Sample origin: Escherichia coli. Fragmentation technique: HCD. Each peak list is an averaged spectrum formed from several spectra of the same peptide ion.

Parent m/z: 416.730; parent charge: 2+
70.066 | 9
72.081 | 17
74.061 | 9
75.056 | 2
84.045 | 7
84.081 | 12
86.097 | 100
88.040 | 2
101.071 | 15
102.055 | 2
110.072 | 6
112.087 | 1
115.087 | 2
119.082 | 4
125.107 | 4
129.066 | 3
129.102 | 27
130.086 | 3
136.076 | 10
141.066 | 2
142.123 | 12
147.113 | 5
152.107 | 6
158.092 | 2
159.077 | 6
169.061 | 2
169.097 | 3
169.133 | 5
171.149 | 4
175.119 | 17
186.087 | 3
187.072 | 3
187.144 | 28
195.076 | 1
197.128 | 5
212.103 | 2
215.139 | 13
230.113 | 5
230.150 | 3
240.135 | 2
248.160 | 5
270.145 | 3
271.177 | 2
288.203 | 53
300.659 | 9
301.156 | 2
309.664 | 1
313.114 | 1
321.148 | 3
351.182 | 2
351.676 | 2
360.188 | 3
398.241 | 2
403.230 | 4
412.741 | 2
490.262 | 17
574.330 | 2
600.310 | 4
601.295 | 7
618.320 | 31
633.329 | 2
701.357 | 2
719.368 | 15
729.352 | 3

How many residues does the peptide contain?
7 amino acid residues.

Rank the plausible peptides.
LTQSDIR, 0.99

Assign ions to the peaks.
175.119: y1+
288.203: y2+
403.230: y3+
490.262: y4+
618.320: y5+
309.664: y5++
719.368: y6+
360.188: y6++
215.139: b2+
158.092: y1-NH3+
271.177: y2-NH3+
600.310: y5-H2O+
601.295: y5-NH3+
300.659: y5-H2O++
701.357: y6-H2O+
351.182: y6-H2O++
351.676: y6-NH3++
197.128: b2-H2O+
187.144: a2+
212.103: internal-TQ-H2O
230.113: internal-TQ
74.061: immonium T
84.045: immonium Q-NH3
86.097: immonium L/I
88.040: immonium D
101.071: immonium Q
112.087: immonium R-NH3
301.156: y5-H2O++ isotope

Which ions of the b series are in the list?
b2.

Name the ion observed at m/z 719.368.
At m/z 719.368 the ion is y6+, which denotes the last 6 residues (TQSDIR), charge 1+.

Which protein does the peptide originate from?
PTS system mannose-specific EIID component (manZ, P69805), residues 13 to 19.